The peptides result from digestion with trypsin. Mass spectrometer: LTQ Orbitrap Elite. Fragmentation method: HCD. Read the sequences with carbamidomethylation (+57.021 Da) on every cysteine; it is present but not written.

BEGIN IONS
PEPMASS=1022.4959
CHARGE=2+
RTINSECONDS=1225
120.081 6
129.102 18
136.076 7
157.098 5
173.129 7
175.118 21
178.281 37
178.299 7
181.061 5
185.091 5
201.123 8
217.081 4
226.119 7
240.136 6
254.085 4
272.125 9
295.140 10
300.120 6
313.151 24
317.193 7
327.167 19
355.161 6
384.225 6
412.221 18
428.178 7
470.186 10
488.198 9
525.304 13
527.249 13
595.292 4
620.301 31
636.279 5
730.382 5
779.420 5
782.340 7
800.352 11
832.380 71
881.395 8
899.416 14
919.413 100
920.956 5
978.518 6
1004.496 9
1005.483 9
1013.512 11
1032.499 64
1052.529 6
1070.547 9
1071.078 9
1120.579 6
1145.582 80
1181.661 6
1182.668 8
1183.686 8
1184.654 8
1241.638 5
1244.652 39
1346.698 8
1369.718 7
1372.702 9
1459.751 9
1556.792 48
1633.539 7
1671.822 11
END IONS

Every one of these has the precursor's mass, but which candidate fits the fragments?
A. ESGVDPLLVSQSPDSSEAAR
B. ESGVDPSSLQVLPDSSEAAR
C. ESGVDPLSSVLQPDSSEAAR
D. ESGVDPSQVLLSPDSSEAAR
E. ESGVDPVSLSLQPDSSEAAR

D, ESGVDPSQVLLSPDSSEAAR. Counting the matched b and y ions gives 11 for A, 11 for B, 10 for C, 17 for D and 10 for E.

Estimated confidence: almost certain, 99%
Peak labels:
ion	m/z
y1	175.12
y3	317.19
y6	620.30
y8	832.38
y9	919.41
y10	1032.50
y11	1145.58
y12	1244.65
y13	1372.70
y14	1459.75
y14(2+)	730.38
y15	1556.79
y16	1671.82
b2	217.08
b5	488.20
b8	800.35
b9	899.42
b4-H2O	355.16
b5-H2O	470.19
b8-H2O	782.34
b9-H2O	881.40
int(GV-CO)	129.10
int(GV)	157.10
int(LS-CO)	173.13
int(PS)	185.09
int(LS)	201.12
int(GVD)	272.13
int(PSQ-H2O)	295.14
int(DPS)	300.12
int(PSQ)	313.15
int(PSQV)	412.22
int(DPSQ)	428.18
int(PSQVL)	525.30